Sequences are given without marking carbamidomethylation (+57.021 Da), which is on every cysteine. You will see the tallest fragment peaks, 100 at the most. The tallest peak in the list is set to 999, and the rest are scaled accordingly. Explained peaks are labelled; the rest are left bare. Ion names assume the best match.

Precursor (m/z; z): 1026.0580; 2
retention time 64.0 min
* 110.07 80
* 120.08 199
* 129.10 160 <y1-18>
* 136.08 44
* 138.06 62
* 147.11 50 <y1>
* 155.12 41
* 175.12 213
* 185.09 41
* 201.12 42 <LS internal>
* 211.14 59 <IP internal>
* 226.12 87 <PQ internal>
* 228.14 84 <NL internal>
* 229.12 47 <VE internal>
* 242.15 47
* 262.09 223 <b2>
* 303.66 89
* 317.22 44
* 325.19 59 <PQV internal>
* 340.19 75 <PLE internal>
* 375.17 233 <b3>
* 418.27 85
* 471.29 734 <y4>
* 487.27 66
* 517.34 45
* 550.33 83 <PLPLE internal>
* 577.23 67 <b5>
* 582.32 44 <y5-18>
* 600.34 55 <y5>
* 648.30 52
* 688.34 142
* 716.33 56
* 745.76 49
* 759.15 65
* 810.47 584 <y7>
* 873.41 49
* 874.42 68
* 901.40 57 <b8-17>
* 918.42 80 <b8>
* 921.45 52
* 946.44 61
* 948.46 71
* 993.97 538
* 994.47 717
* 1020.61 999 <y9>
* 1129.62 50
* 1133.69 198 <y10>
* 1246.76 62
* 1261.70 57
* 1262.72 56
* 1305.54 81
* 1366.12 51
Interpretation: M[Oxidation]NLSDVELIPLPLEPQVK
Confidence: 99%
PTMs: oxidation on M1
Calculated mass: 2050.1020 Da
Protein's organism: Homo sapiens
Residues whose order the peaks leave open: M1-N2, S4-D5, V6-L8, P10-L11, P12-L13, P15-V17

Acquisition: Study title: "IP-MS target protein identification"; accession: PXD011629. The sample: material: SDS-PAGE gel band of immunoprecipitate; treatment: immunoprecipitation with monoclonal antibody; extract: antibody pull-down, in-gel digest. The digesting enzyme was trypsin. Fragmentation mode: HCD.